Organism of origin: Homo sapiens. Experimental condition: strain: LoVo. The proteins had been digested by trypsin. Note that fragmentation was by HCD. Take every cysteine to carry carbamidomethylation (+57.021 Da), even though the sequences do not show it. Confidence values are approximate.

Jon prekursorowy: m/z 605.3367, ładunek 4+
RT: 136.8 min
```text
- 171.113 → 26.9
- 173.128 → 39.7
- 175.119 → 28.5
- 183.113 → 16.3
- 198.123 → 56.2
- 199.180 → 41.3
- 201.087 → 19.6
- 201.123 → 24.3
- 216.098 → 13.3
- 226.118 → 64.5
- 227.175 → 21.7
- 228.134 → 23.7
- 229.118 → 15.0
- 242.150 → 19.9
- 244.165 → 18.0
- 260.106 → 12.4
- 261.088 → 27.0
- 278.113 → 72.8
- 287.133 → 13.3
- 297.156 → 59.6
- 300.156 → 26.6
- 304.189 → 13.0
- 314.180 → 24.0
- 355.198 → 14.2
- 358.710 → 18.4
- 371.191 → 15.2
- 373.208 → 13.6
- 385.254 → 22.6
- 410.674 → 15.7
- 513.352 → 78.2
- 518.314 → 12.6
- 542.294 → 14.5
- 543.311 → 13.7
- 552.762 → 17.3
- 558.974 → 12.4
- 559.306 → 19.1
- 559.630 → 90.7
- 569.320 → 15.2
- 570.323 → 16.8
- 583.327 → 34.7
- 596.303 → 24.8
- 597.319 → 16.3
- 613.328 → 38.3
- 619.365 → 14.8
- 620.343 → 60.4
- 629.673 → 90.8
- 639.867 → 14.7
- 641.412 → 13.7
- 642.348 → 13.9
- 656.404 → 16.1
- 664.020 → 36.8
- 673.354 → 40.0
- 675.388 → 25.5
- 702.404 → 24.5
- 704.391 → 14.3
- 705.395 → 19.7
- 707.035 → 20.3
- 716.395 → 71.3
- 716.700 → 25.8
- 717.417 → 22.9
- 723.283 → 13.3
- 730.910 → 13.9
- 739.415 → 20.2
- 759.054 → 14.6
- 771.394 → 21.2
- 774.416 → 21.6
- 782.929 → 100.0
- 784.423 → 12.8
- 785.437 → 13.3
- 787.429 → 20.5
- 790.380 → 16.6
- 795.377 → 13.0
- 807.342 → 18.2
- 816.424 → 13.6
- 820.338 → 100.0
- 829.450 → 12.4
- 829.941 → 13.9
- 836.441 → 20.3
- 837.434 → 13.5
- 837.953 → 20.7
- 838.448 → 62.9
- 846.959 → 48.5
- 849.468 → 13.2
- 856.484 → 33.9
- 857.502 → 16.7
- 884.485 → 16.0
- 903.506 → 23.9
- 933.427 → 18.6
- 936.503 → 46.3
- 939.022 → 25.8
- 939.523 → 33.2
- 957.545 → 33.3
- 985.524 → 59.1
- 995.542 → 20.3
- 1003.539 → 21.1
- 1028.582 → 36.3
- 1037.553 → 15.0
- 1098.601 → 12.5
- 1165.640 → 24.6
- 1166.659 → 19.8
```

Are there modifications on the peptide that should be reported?
Yes (carbamylation on the N-terminus).

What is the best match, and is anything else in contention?
[+43.0058]-KAAVEALQSQALHATSQQPLRK (prob. 0.99)

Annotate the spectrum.
198.123  b4-H2O++
226.118  b2-NH3
242.150  internal AAV
287.133  internal SQA
297.156  b3-NH3
300.156  internal AVE
314.180  b3
355.198  b7-NH3++
371.191  internal AAVE
513.352  y4
542.294  b5
583.327  y10++
596.303  b6-NH3
613.328  b6
639.867  y11++
641.412  y5
675.388  y12++
730.910  y13-NH3++
739.415  y13++
774.416  y14-NH3++
782.929  y14++
816.424  b16-H2O++
837.434  b8-NH3
837.953  y15-H2O++
838.448  y15-NH3++
846.959  y15++
903.506  y16++
939.022  y17++
939.523  y8-H2O
957.545  y8
1003.539  y18++
1028.582  y9
1165.640  y10

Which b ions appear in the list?
b3, b5 and b6.